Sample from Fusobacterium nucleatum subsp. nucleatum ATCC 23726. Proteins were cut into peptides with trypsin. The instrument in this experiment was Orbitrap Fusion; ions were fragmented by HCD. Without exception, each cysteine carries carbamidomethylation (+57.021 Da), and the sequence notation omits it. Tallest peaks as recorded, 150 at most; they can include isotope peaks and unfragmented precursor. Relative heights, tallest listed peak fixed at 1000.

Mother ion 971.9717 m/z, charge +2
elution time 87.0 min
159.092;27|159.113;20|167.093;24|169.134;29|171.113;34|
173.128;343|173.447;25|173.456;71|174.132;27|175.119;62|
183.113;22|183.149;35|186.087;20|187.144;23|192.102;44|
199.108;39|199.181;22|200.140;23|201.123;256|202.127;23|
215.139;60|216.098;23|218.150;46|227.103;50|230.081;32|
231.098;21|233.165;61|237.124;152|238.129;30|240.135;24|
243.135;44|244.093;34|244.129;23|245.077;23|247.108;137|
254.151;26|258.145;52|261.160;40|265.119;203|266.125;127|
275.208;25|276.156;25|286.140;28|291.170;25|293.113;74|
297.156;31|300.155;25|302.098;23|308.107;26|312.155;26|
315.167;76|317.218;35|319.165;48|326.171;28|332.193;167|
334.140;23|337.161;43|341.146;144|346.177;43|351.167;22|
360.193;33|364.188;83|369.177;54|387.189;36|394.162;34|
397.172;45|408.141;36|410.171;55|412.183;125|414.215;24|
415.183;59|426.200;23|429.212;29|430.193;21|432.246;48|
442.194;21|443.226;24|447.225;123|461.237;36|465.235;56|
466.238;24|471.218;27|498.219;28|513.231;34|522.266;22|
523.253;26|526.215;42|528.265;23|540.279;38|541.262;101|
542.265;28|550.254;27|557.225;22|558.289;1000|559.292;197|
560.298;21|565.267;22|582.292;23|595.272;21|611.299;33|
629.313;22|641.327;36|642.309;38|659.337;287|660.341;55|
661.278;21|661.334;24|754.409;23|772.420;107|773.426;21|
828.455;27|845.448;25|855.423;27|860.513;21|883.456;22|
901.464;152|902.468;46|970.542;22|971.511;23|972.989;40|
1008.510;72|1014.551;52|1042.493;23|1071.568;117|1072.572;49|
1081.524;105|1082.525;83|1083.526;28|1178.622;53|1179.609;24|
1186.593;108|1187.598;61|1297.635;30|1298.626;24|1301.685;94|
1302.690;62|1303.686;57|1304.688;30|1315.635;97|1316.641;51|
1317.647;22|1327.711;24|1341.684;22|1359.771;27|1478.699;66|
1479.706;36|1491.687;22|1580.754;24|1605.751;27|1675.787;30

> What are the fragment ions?
218.150 → y2 +AK
332.193 → y3 +N
461.237 → y4 +E
558.289 → y5 +P
659.337 → y6 +T
772.420 → y7 +L
901.464 → y8 +E
1014.551 → y9 +L
1071.568 → y10 +G
1186.593 → y11 +N[+0.9840]
1315.635 → y12 +E
1478.699 → y13 +Y
201.123 → b2 +SI
364.188 → b3 +Y
465.235 → b4 +T
200.140 → y2-H2O
315.167 → y3-NH3
443.226 → y4-H2O
540.279 → y5-H2O
541.262 → y5-NH3
641.327 → y6-H2O
642.309 → y6-NH3
754.409 → y7-H2O
883.456 → y8-H2O
1297.635 → y12-H2O
183.113 → b2-H2O
346.177 → b3-H2O
447.225 → b4-H2O
173.128 → a2
171.113 → int GL
186.087 → int NA
187.144 → int LT-CO
199.108 → int TP
215.139 → int LT
216.098 → int EN-CO
227.103 → int PE
237.124 → int YT-CO
243.135 → int LE
244.093 → int EN
245.077 → int EN[+0.9840]
247.108 → int YT-H2O
265.119 → int YT
286.140 → int N[+0.9840]GL
293.113 → int YE
300.155 → int GLE
302.098 → int EN[+0.9840]G
341.146 → int PEN
394.162 → int TYE
408.141 → int YEN[+0.9840]
412.183 → int PENA
415.183 → int EN[+0.9840]GL
442.194 → int TPEN
557.225 → int YTYE
174.132 → a2 iso1
202.127 → b2 iso1
238.129 → int YT-CO iso1
466.238 → b4 iso1
542.265 → y5-NH3 iso1
559.292 → y5 iso1
560.298 → y5 iso2
660.341 → y6 iso1
773.426 → y7 iso1
902.468 → y8 iso1
1072.572 → y10 iso1
1187.598 → y11 iso1
1316.641 → y12 iso1
1317.647 → y12 iso2
1479.706 → y13 iso1

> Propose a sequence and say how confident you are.
SIYTYEN[+0.9840]GLELTPENAK (99%)

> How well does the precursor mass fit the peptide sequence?
The expected m/z is 971.9677, making the error +4.2 ppm.

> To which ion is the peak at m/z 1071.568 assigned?
m/z 1071.568 is due to y10, that is, the last 10 residues (GLELTPENAK), charge 1+.

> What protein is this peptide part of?
DUF1385 domain-containing protein (HMPREF0397_0943, D5RCK8), residues 164 to 180.